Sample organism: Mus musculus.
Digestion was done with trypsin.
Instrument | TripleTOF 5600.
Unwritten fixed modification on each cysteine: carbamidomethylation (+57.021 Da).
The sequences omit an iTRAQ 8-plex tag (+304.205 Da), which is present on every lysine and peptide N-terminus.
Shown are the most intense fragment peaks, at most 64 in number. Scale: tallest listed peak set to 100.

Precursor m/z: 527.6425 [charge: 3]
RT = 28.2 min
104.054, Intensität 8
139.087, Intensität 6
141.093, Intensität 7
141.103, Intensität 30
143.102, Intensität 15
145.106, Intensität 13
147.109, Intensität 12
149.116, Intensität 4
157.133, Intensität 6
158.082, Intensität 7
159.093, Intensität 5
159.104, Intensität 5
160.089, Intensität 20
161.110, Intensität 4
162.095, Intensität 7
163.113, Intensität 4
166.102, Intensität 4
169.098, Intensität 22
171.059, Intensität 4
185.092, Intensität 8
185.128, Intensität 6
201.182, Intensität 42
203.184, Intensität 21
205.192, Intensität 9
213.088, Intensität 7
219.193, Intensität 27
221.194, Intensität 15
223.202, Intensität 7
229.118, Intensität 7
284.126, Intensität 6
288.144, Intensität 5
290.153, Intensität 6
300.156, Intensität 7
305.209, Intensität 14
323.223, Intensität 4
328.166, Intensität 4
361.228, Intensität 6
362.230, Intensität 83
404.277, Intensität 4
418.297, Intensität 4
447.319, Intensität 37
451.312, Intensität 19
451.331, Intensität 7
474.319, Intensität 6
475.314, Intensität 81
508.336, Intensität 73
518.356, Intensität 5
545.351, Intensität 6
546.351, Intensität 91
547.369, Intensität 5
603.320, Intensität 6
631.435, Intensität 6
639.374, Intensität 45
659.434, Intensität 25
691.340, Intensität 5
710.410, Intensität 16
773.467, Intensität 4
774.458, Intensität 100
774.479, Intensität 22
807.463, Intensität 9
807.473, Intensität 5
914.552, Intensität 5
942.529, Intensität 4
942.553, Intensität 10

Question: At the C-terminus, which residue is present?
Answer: K = lysine.

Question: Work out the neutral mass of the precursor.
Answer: With 1.00728 as the proton mass, (m/z − 1.00728) × 3 = 1579.906 Da.

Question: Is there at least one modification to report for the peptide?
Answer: None to report.

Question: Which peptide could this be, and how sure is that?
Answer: GIALDPAMGK - 99%

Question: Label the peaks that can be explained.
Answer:
IA-CO internal: 157.133
IA internal: 185.128
LD internal: 229.118
cleaved tag: 305.209
b1: 362.230
a2: 447.319
y1: 451.312
b2: 475.314
y2: 508.336
a3: 518.356
b3: 546.351
a4: 631.435
y3: 639.374
b4: 659.434
y4: 710.410
b5: 774.458
y5: 807.463
a7: 914.552
b7: 942.553